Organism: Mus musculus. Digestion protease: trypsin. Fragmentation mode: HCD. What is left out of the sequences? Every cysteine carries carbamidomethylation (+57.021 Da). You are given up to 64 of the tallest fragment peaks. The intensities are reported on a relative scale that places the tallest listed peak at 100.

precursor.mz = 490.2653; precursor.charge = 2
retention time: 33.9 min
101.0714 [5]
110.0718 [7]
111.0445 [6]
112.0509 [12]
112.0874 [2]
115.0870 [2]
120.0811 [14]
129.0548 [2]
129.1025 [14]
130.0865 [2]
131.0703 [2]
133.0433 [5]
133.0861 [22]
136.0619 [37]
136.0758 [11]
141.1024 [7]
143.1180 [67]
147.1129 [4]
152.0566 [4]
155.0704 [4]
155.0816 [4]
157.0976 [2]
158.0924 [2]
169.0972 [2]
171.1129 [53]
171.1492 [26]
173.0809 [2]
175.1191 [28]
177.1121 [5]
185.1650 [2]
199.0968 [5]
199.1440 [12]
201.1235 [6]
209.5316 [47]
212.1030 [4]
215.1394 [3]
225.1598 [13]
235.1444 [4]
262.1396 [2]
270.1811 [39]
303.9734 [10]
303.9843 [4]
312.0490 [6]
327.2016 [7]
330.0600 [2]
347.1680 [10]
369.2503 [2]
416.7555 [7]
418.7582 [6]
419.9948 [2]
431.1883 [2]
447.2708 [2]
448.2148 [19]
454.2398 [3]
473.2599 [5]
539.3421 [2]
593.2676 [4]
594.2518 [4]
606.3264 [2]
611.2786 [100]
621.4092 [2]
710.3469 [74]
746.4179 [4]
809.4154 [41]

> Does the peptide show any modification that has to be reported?
No, there is none to report.

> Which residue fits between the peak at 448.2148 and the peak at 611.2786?
Gap: 163.0638 | Match: tyrosine (Y) | Residue mass: 163.0633

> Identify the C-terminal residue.
R (arginine).

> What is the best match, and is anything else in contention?
GIVVYTGDR (very high, 99%)

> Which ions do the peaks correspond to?
112.0874 -> immonium R-NH3; 136.0758 -> immonium Y; 143.1180 -> a(2); 158.0924 -> y(1)-NH3; 171.1129 -> b(2); 171.1492 -> int. VV-CO; 175.1191 -> y(1); 199.1440 -> int. VV; 270.1811 -> b(3); 347.1680 -> y(3); 369.2503 -> b(4); 431.1883 -> y(4)-NH3; 448.2148 -> y(4); 593.2676 -> y(5)-H2O; 594.2518 -> y(5)-NH3; 611.2786 -> y(5); 710.3469 -> y(6); 809.4154 -> y(7)